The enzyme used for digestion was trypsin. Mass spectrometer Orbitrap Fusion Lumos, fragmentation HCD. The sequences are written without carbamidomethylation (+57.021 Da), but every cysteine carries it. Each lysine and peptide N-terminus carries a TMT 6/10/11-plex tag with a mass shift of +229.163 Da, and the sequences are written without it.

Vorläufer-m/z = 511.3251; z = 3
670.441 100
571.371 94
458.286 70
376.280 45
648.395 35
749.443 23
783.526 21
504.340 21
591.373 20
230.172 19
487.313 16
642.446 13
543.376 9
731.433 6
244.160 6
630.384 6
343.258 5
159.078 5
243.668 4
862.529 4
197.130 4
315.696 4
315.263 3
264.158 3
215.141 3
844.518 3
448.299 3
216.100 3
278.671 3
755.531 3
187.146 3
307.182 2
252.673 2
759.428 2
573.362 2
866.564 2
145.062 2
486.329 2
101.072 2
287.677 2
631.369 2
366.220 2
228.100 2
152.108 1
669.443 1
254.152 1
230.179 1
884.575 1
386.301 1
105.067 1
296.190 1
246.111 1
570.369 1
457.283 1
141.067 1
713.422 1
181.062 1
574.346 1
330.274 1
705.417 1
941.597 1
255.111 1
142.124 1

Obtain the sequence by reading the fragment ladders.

Precursor at m/z 511.3251 and 3+, hence neutral mass 1530.953 Da.

With water plus a proton (19.018) as the starting point, the y ladder from the C-terminus reads:
y1 376.280: +357.262 = K(+229.16)
y2 504.340: +128.060 = Q
y3 591.373: +87.033 = S
y4 648.395: +57.022 = G
y5 749.443: +101.048 = T
y6 862.529: +113.086 = L/I
From the final y ion to the full peptide (MH+): 669.43 = an unread stretch

In the b series, reading runs from the N-terminus and begins at a proton (1.007):
b1 343.258: +342.251 = L/I with the terminal +229.16
b2 458.286: +115.028 = D
b3 571.371: +113.085 = L/I
b4 670.441: +99.070 = V
b5 783.526: +113.085 = L/I
b6 884.575: +101.049 = T
b7 941.597: +57.022 = G
Remainder from the last b ion to MH+ minus water: 572.35 = an unread stretch

The match is the peptide IDLVLTGSQK. Its calculated mass is 1530.939 Da. Caveat: nothing in these steps tells L from I.

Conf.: 99%
Annotated peaks: 670.441 = b4, 571.371 = b3, 458.286 = b2, 376.280 = y1, 648.395 = y4, 749.443 = y5, 783.526 = b5, 504.340 = y2, 591.373 = y3, 230.172 = whole tag, 487.313 = y2-17, 642.446 = a4, 543.376 = a3, 731.433 = y5-18, 244.160 = y2-17^2, 630.384 = y4-18, 343.258 = b1, 159.078 = TG internal, 862.529 = y6, 197.130 = LT-18 internal, 315.696 = y4-18^2, 315.263 = a1, 215.141 = LT internal, 844.518 = y6-18, 216.100 = SQ internal, 755.531 = a5, 187.146 = LT-28 internal, 252.673 = y2^2, 573.362 = y3-18, 866.564 = b6-18, 145.062 = GS internal, 486.329 = y2-18, 101.072 = imm Q, 287.677 = y3-17^2, 631.369 = y4-17, 366.220 = y5-18^2, 228.100 = TGS-18 internal, 884.575 = b6, 296.190 = y3^2, 246.111 = TGS internal, 141.067 = TG-18 internal, 574.346 = y3-17, 941.597 = b7